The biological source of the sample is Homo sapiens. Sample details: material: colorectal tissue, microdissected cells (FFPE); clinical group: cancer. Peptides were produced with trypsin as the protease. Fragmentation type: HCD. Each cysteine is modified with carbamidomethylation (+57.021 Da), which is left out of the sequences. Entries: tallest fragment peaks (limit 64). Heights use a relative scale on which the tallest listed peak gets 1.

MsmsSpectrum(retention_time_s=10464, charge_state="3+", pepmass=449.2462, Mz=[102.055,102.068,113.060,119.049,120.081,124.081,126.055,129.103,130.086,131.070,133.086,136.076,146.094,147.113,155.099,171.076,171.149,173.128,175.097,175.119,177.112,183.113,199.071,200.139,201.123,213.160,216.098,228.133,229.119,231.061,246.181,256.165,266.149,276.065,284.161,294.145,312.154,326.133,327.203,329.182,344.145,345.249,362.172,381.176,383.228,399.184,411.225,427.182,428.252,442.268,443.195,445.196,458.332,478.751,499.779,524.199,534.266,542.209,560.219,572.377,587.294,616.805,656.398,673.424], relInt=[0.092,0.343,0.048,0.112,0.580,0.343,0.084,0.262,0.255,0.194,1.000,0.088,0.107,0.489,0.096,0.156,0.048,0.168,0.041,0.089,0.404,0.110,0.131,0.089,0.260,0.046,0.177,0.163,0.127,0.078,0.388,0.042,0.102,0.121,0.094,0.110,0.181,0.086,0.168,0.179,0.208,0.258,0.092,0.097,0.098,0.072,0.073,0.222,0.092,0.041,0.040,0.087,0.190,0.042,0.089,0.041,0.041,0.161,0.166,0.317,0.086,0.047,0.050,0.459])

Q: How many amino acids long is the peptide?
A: 12 residues.

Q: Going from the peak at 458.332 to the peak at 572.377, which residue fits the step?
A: The gap comes to 114.045. The residue that fits is asparagine (N), residue mass 114.043.

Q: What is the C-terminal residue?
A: The residue is lysine (K).

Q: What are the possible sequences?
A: ESLDDLTNLVVK
ID confidence: 99%
Also possible: n/a

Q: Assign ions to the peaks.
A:
ion	m/z
a1	102.055
y1-H2O	129.103
y1-NH3	130.086
y1	147.113
y3++	173.128
b2-H2O	199.071
y2	246.181
b3-H2O	312.154
internal NLV	327.203
internal LTN	329.182
internal LDD	344.145
y3	345.249
b4-H2O	427.182
internal TNLV	428.252
y8-H2O++	442.268
b4	445.196
y4	458.332
y9-H2O++	499.779
b5-H2O	542.209
b5	560.219
y5	572.377
y6-NH3	656.398
y6	673.424

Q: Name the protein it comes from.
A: Insulin-degrading enzyme (IDE, P14735), residues 262 to 273.